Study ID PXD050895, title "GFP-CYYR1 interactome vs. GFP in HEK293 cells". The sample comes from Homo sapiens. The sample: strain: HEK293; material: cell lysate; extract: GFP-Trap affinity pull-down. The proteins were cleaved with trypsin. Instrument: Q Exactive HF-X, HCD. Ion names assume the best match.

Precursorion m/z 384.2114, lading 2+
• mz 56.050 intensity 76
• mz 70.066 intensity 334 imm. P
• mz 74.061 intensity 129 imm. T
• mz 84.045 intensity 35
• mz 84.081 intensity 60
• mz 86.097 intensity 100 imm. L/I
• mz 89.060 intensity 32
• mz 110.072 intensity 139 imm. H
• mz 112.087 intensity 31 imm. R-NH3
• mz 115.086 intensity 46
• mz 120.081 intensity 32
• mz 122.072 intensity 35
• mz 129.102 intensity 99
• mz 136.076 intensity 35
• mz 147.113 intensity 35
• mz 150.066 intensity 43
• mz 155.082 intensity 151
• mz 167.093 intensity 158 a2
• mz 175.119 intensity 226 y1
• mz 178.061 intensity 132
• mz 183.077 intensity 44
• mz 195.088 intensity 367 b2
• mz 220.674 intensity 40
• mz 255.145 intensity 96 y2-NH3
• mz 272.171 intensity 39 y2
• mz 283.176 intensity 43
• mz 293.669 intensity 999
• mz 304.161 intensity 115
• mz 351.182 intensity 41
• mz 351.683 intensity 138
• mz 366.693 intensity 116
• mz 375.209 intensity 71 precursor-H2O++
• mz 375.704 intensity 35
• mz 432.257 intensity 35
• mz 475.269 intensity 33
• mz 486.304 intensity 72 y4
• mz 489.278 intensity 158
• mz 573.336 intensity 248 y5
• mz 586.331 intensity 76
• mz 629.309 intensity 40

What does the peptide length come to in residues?
The peptide is 7 residues long.

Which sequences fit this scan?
{"GHSTLPR": "fairly high"}

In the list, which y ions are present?
y1, y2, y4 and y5.

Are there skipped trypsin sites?
There are none.